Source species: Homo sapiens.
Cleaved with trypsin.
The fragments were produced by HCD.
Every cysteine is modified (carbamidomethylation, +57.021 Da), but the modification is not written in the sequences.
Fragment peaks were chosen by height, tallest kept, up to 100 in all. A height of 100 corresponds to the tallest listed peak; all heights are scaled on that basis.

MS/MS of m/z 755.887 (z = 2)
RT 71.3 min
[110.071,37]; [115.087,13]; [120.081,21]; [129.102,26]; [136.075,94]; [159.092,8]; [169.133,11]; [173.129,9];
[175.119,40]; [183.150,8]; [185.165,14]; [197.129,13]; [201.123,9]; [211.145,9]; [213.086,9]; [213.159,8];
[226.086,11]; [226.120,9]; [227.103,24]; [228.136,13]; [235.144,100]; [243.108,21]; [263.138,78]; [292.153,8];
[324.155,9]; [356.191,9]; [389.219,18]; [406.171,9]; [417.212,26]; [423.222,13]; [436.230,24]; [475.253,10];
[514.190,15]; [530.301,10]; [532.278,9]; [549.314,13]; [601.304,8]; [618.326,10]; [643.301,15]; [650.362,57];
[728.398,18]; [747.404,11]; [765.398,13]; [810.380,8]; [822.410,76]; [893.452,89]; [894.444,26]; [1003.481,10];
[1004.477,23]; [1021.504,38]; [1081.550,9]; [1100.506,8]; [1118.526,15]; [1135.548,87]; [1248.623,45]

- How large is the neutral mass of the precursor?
  Taking the proton mass 1.00728 off the m/z and then multiplying by 2 gives 1509.759 Da.

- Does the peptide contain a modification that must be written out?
  No, none to report.

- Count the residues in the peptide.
  Its length is 13 residues.

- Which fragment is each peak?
  - y1, 175.12
- y3, 436.23
- y4, 549.31
- y5, 650.36
- y7, 822.41
- y8, 893.45
- y9, 1021.50
- y10, 1135.55
- y11, 1248.62
- b2, 263.14
- b5, 618.33
- y9-NH3, 1004.48
- y10-NH3, 1118.53
- b5-NH3, 601.30
- a2, 235.14
- int(VI-CO), 185.17
- int(VI), 213.16
- int(IN), 228.14
- int(NQ), 243.11
- int(INQ), 356.19
- F immonium, 120.08
- Y immonium, 136.08

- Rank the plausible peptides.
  {"YVINQAGDTIFNR": "confident, 99%"}